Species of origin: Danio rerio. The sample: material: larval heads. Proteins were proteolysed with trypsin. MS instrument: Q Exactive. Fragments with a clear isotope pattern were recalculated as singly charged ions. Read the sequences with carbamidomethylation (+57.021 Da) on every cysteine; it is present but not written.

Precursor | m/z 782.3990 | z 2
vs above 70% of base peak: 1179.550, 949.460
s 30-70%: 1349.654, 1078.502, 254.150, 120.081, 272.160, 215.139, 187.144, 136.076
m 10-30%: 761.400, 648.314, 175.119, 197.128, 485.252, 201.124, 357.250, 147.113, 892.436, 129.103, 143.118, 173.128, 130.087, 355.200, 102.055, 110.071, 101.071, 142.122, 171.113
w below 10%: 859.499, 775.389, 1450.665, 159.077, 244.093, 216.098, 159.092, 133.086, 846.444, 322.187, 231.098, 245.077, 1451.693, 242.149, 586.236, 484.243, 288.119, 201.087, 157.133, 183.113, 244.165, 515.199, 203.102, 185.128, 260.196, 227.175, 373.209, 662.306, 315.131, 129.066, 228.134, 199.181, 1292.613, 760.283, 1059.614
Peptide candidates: {"ITGLTEGMLYYFR": 0.99}
Formula: C73H110N16O20S
Monoisotopic mass: 1562.7803 Da
Mass error: +2.0 ppm
Intensity explained: 71%
Cleavages seen: 11 of 12
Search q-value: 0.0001
Precursor neutral mass: 1562.783 Da
Interpreted peaks: y_1 at 175.119, y_2 at 322.187, y_3 at 485.252, y_4 at 648.314, y_5 at 761.400, y_6 at 892.436, y_7 at 949.460, y_8 at 1078.502, y_9 at 1179.550, y_11 at 1349.654, b_2 at 215.139, b_3 at 272.160, b_2-H2O at 197.128, b_3-H2O at 254.150, a_2 at 187.144, a_3 at 244.165, internal GL-CO at 143.118, internal TG at 159.077, internal GL at 171.113, internal TE-CO at 203.102, internal TE at 231.098, internal TEG at 288.119, internal TGLT at 373.209, Imm-E at 102.055, Imm-F at 120.081, Imm-Y at 136.076